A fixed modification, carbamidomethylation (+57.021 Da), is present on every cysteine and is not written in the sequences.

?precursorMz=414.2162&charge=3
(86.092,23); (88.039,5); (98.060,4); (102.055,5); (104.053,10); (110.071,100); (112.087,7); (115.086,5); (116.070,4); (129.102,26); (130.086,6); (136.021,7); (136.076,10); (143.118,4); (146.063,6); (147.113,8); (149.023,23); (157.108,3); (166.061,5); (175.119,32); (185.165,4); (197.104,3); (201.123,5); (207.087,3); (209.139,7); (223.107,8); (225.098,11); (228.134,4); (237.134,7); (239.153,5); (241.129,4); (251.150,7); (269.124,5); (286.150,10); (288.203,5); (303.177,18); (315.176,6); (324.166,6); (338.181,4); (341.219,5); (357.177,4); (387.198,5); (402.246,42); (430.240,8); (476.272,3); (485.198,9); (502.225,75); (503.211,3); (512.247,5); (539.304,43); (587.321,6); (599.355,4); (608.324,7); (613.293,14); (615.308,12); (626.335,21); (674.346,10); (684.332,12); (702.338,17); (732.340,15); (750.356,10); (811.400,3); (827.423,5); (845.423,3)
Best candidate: RETDLSHVQR - 99%
PTMs: none | Theoretical neutral mass: 1239.6320 Da | Precursor error: -4.2 ppm | Bond coverage: 8 of 9 | Protein: Hemoglobinase (P09841) | Location: 265-274 | Protein's organism: Schistosoma mansoni | Precursor neutral mass: 1239.627 Da | Residues the ladder does not order: R1-E2
Ions assigned:
- 110.071: imm. H
- 502.225: b4
- 539.304: y4
- 402.246: y3
- 175.119: y1
- 626.335: y5
- 303.177: y2
- 702.338: b6
- 615.308: b5
- 684.332: b6-H2O
- 225.098: internal SH
- 286.150: b2
- 674.346: a6
- 485.198: b4-NH3
- 608.324: y5-H2O
- 209.139: internal HV-CO
- 112.087: imm. R-NH3
- 237.134: internal HV
- 324.166: internal SHV
- 387.198: b3
- 88.039: imm. D
- 269.124: b2-NH3
- 102.055: imm. E
- 201.123: internal LS
- 228.134: internal VQ
- 338.181: internal LSH
- 207.087: internal SH-H2O
- 157.108: y1-H2O
- 197.104: internal SH-CO

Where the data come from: The sample comes from Schistosoma mansoni. Experimental condition: material: male posterior third (back end); time: adult, 45 days after mouse infection; sex: male. The protein sample was treated with trypsin for digestion.